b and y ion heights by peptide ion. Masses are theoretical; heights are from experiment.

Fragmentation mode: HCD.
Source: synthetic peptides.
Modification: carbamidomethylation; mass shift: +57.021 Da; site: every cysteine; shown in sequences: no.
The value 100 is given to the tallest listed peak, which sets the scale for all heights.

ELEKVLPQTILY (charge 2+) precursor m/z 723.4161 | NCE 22
182.081 9 y1
243.134 4 b2
295.165 76 y2
372.177 3 b3
408.249 4 y3
469.271 4 b8²⁺
500.271 4 b4
509.297 5 y4
519.795 67 b9²⁺
576.337 82 b10²⁺
599.340 15 b5
632.879 54 b11²⁺
637.356 2 y5
712.424 100 b6
734.408 93 y6
809.477 2 b7
847.492 7 y7
937.535 11 b8
946.561 1 y8
1038.583 37 b9
1074.656 2 y9
1151.667 69 b10
1203.698 3 y10
1264.751 5 b11

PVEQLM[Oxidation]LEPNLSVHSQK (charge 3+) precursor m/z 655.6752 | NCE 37
147.113 22 y1
197.128 40 b2
275.171 7 y2
326.171 40 b3
362.203 33 y3
454.230 83 b4
499.262 64 y4
505.275 19 y9²⁺
567.314 100 b5
598.331 16 y5
685.363 54 y6
714.349 59 b6
798.447 26 y7
802.411 5 b14²⁺
827.433 15 b7
912.490 22 y8
956.476 14 b8
1009.543 85 y9
1251.669 6 y11

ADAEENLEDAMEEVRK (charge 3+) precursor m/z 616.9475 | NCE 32
147.113 11 y1
187.071 100 b2
258.108 34 b3
303.214 20 y2
330.687 2 y5²⁺
387.151 9 b4
396.208 6 y6²⁺
402.282 18 y3
431.726 10 y7²⁺
489.240 14 y8²⁺
516.194 2 b5
531.325 26 y4
553.761 26 y9²⁺
610.303 30 y10²⁺
630.237 3 b6
660.367 43 y5
667.324 48 y11²⁺
731.846 70 y12²⁺
743.321 3 b7
791.408 34 y6
796.367 35 y13²⁺
831.886 41 y14²⁺
862.445 38 y7
872.363 3 b8
889.399 15 y15²⁺
977.472 54 y8
1106.515 54 y9
1219.599 14 y10
1333.642 7 y11
1462.684 2 y12

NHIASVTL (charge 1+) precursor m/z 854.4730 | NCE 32
252.109 100 b2
365.193 67 b3
436.230 27 b4
490.287 2 y5
523.262 13 b5
622.331 8 b6
723.378 4 b7

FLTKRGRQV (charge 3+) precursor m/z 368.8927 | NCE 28
118.086 1 y1
261.160 3 b2
308.188 1 y5²⁺
372.235 5 y6²⁺
402.246 1 y3
422.759 100 y7²⁺
430.267 7 b7²⁺
459.267 3 y4
479.301 100 y8²⁺

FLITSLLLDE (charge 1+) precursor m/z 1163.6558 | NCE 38
148.060 4 y1
261.160 100 b2
263.087 9 y2
374.244 29 b3
475.292 9 b4
562.324 6 b5
675.408 3 b6

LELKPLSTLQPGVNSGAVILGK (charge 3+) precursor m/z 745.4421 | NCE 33
147.113 18 y1
204.134 29 y2
243.134 53 b2
317.218 24 y3
356.218 14 b3
430.302 11 y4
441.768 3 b8²⁺
484.313 13 b4
529.371 6 y5
556.327 98 y12²⁺
600.408 4 y6
639.377 4 b12²⁺
657.429 17 y7
694.450 6 b6
744.461 18 y8
745.932 20 b14²⁺
781.482 8 b7
858.504 42 y9
882.529 52 b8
957.573 6 y10
995.614 21 b9
1014.594 18 y11
1111.647 100 y12
1123.672 18 b10

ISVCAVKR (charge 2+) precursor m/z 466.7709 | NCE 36
175.119 42 y1
201.123 20 b2
237.163 1 y4²⁺
303.214 7 y2
317.179 25 y5²⁺
366.713 15 y6²⁺
402.282 11 y3
410.229 12 y7²⁺
473.319 39 y4
633.350 100 y5
732.419 51 y6
819.451 81 y7

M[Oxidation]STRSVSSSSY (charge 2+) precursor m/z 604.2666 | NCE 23
182.081 69 y1
235.075 7 b2
269.113 100 y2
356.145 25 y3
383.182 5 b7²⁺
426.698 10 b8²⁺
443.177 13 y4
470.214 12 b9²⁺
492.223 6 b4
513.730 47 b10²⁺
530.209 29 y5
579.255 6 b5
678.324 61 b6
765.356 43 b7
852.388 49 b8
939.420 100 b9
973.458 7 y9
1026.452 73 b10
1060.491 4 y10

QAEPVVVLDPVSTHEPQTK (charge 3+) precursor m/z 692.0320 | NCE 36
147.113 23 y1
200.103 44 b2
248.160 16 y2
329.146 41 b3
370.190 4 y6²⁺
376.219 3 y3
420.714 2 y7²⁺
464.230 13 y8²⁺
473.272 100 y4
513.764 3 y9²⁺
525.267 3 b5
562.291 66 y10²⁺
602.314 19 y5
619.804 18 y11²⁺
624.335 10 b6
676.346 8 y12²⁺
723.404 7 b7
725.880 4 y13²⁺
739.373 21 y6
775.415 8 y14²⁺
840.421 18 y7
927.453 46 y8
951.515 3 b9
1026.521 12 y9
1123.574 82 y10
1238.601 26 y11
1351.685 19 y12
1450.754 8 y13